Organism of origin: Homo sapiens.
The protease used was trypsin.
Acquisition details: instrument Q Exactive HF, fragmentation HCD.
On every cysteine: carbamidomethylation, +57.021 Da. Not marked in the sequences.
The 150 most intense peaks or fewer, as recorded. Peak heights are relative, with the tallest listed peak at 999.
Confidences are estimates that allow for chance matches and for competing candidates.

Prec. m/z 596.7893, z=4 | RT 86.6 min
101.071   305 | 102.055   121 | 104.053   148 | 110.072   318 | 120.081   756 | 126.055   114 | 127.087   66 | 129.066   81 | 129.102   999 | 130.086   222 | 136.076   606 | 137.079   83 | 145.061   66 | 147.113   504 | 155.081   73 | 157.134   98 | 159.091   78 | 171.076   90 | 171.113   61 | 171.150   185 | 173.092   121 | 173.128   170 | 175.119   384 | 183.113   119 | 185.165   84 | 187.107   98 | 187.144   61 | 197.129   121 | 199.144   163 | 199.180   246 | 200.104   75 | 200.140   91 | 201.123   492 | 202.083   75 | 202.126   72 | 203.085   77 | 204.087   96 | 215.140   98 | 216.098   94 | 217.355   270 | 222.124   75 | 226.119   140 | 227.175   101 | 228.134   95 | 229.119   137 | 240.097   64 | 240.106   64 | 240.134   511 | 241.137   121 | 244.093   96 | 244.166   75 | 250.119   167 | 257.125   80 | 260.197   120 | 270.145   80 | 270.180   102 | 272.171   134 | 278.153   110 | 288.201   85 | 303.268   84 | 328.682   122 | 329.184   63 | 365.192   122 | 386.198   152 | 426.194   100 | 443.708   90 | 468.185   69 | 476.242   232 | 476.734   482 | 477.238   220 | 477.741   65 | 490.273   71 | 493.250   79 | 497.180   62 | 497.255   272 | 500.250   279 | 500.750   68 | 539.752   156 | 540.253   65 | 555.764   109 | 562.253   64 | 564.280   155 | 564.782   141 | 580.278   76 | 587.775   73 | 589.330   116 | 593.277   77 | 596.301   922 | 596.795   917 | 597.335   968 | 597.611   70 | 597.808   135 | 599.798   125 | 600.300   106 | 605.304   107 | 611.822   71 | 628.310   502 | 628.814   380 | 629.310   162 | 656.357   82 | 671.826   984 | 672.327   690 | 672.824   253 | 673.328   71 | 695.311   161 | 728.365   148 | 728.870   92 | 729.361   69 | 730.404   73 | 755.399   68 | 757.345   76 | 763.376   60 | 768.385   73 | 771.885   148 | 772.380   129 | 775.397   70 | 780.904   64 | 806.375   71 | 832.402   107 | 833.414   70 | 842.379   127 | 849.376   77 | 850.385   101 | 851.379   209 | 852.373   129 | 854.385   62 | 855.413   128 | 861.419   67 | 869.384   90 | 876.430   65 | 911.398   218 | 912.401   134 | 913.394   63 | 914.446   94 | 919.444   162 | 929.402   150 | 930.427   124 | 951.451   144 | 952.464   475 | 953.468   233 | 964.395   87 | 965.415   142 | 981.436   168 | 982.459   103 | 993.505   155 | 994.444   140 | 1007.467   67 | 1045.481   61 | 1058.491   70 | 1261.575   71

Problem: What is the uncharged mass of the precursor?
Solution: 2383.128 Da, found by subtracting 1.00728 from the m/z and multiplying the difference by 4.

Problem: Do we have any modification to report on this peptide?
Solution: Yes, report deamidation on N6.

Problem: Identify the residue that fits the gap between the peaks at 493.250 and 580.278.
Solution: With a residue mass of 87.032, serine (S) matches the gap of 87.028.

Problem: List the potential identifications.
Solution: NLHQSN(+0.98)FSLSGAQIDDNNPRR
Assignment confidence: secure

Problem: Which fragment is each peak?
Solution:
* 671.826 = y12^2+
* 120.081 = immonium F
* 672.327 = y12^2+ isotope
* 628.310 = y11^2+
* 175.119 = y1
* 628.814 = y11^2+ isotope
* 110.072 = immonium H
* 101.071 = immonium Q
* 500.250 = y8^2+
* 672.824 = y12^2+ 2nd isotope
* 911.398 = b8-H2O
* 629.310 = y11^2+ 2nd isotope
* 695.311 = b6
* 564.280 = y9^2+
* 386.198 = y6^2+
* 929.402 = b8
* 728.365 = y13^2+
* 771.885 = y14^2+
* 564.782 = y9^2+ isotope
* 912.401 = b8-H2O isotope
* 772.380 = y14^2+ isotope
* 842.379 = b7
* 599.798 = y10^2+
* 328.682 = y5^2+
* 365.192 = b3
* 555.764 = y9-NH3^2+
* 600.300 = y10^2+ isotope
* 982.459 = y8-NH3
* 228.134 = b2
* 216.098 = int(SGA)
* 728.870 = y13^2+ isotope
* 200.140 = a2
* 443.708 = y7^2+
* 869.384 = y7-NH3
* 656.357 = y5
* 257.125 = int(GAQ)
* 493.250 = b4
* 580.278 = b5
* 673.328 = y12^2+ 3rd isotope
* 468.185 = int(HQSN(+0.98))
* 500.750 = y8^2+ isotope
* 329.184 = int(LSGA)
* 763.376 = y14-NH3^2+

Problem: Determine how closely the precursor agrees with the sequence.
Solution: The theoretical value, m/z 596.7889, yields a relative error of +0.7 ppm.